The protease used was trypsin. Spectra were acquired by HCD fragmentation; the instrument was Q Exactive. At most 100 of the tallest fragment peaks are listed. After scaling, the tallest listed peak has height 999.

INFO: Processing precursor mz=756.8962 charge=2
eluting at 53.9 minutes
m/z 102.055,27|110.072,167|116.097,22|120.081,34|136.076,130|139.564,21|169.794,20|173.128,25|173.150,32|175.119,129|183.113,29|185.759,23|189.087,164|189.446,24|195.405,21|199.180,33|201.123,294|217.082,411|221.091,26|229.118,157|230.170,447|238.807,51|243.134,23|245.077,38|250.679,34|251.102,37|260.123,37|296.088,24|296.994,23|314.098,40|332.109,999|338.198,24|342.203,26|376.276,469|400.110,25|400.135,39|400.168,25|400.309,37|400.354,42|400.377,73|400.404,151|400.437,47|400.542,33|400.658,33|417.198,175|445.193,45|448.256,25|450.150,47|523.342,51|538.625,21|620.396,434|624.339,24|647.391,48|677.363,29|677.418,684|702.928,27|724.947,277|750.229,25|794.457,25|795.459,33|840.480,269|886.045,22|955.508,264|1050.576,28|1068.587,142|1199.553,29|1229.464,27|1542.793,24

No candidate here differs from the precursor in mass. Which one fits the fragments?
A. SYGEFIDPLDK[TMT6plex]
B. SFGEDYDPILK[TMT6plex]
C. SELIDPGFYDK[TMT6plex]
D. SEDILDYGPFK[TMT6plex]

D, namely SEDILDYGPFK[TMT6plex].

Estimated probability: 99%
What each peak is: b3 at 332.109, y4 at 677.418, y1 at 376.276, intact tag at 230.170, y3 at 620.396, b2 at 217.082, int DI-CO at 201.123, y5 at 840.480, y6 at 955.508, a4 at 417.198, a2 at 189.087, int DI at 229.118, y7 at 1068.587, imm Y at 136.076, y2 at 523.342, b4 at 445.193, b3-H2O at 314.098, int ED at 245.077, imm F at 120.081, y7-H2O at 1050.576, imm E at 102.055, int YG at 221.091, int DIL at 342.203